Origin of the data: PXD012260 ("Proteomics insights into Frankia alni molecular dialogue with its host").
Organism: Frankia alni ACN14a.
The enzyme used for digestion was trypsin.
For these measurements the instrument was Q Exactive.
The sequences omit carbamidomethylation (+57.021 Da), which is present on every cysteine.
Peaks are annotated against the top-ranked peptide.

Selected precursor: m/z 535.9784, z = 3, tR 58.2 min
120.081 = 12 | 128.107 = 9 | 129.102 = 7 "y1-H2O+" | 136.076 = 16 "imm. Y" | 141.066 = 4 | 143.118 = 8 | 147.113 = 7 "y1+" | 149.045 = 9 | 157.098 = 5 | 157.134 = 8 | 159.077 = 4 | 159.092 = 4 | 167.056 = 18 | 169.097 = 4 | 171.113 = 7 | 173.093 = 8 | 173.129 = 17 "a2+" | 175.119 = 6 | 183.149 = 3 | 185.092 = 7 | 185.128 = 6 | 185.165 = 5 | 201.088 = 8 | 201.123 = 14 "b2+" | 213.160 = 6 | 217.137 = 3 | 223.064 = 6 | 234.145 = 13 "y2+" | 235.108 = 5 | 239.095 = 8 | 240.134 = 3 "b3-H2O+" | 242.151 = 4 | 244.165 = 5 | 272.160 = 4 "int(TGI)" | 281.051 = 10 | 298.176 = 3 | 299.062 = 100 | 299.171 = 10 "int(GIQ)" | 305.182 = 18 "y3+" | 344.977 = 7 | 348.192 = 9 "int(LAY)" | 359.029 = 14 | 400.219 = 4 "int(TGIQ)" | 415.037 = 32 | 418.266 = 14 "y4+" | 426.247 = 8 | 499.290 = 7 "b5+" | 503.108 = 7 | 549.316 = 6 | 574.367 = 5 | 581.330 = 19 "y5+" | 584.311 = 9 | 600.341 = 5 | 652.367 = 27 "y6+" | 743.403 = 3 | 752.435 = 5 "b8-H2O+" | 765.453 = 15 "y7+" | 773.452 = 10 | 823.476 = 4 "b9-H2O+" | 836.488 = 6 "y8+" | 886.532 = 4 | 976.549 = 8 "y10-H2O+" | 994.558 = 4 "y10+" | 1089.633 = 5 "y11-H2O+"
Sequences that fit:
- VTGIQLGTALAYLASK: confident, 99%
Molecular formula: C73H124N18O22 | Calculated monoisotopic mass: 1604.9138 Da | Precursor error: -0.2 ppm | Backbone bonds with an ion: 11 of 15 | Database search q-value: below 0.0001 | Species: Frankia alni | Residues the ladder does not order: V1-T2, G3-Q5, G7-T8